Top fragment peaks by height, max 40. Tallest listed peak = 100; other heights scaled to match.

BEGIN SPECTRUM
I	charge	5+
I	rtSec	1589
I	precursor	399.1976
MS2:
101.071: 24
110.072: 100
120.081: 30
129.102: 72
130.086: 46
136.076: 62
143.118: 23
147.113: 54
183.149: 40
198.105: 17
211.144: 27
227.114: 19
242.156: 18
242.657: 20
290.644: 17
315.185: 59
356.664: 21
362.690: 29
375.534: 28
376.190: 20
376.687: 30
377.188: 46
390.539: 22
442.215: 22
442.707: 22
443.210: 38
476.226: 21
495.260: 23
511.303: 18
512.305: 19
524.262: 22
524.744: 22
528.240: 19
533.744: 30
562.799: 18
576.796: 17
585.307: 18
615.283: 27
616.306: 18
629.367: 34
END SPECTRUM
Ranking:
1. PIIEERHGGYQPSDEHK: 0.90
Calculated mass: 1990.9497 Da; Precursor mass error: +1.0 ppm; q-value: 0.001; From protein: Creatine kinase B-type (Ckb, Q04447); Neutral mass: 1990.952 Da; Order not fixed by the main ion series: P1-I2, I3-G9, D14-H16
Fragment assignments:
ion	m/z
imm Q	101.071
imm H	110.072
y_1-H2O	129.102
y_1-NH3	130.086
imm Y	136.076
y_1	147.113
a_2	183.149
y_3-H2O++	198.105
b_2	211.144
y_6++	356.664
b_9++	495.260
y_4	528.240
b_10++	576.796
y_5	615.283

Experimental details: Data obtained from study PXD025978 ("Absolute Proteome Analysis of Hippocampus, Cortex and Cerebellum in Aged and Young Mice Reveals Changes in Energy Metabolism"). In terms of species, the sample is from Mus musculus. Conditions of this sample: strain: C57BL/10J; extract: SDS lysate, MED FASP LysC and trypsin digest. Digestion: trypsin. Acquisition details: instrument Q Exactive HF, fragmentation HCD.